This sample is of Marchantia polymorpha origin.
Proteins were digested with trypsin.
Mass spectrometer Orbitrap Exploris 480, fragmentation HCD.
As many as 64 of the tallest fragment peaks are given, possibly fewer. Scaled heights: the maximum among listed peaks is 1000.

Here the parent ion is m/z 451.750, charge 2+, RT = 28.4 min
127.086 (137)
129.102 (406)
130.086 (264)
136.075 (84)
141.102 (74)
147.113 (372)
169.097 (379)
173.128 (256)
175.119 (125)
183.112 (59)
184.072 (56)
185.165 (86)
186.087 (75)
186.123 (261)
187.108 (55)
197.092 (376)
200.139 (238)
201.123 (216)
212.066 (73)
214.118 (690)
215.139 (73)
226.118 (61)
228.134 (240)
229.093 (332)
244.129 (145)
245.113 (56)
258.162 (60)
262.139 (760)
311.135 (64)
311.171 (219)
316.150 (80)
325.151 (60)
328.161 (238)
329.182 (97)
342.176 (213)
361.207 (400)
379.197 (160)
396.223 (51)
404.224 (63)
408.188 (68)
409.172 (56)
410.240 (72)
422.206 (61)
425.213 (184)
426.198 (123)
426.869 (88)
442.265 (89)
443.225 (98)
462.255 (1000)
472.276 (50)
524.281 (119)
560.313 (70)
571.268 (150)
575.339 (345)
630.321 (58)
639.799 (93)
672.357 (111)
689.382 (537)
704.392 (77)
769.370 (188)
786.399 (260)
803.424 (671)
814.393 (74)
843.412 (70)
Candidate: VNNITVDK
Reliability: 0.99
Other candidates: none found
Modifications: none
Chemical formula: C38H67N11O14
Cleavages seen: 7 of 7
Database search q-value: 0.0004
Source protein: C-CAP/cofactor C-like domain-containing protein (AXG93_613s1030, A0A176VNS2)
Residues: 409-416
Species: Marchantia polymorpha
Measured neutral mass: 901.485 Da
Order taken from the database: none
Peak annotations:
| m/z | ion |
|---|---|
| 147.113 | y1 |
| 262.139 | y2 |
| 361.207 | y3 |
| 462.255 | y4 |
| 575.339 | y5 |
| 689.382 | y6 |
| 803.424 | y7 |
| 214.118 | b2 |
| 328.161 | b3 |
| 129.102 | y1-H2O |
| 130.086 | y1-NH3 |
| 244.129 | y2-H2O |
| 245.113 | y2-NH3 |
| 672.357 | y6-NH3 |
| 786.399 | y7-NH3 |
| 197.092 | b2-NH3 |
| 311.135 | b3-NH3 |
| 524.281 | b5-H2O |
| 186.123 | a2 |
| 173.128 | int. TV-CO |
| 183.112 | int. TV-H2O |
| 200.139 | int. NI-CO |
| 201.123 | int. TV |
| 215.139 | int. IT |
| 228.134 | int. NI |
| 229.093 | int. NN |
| 311.171 | int. NIT-H2O |
| 316.150 | int. TVD |
| 329.182 | int. NIT |
| 342.176 | int. NNI |
| 443.225 | int. NNIT |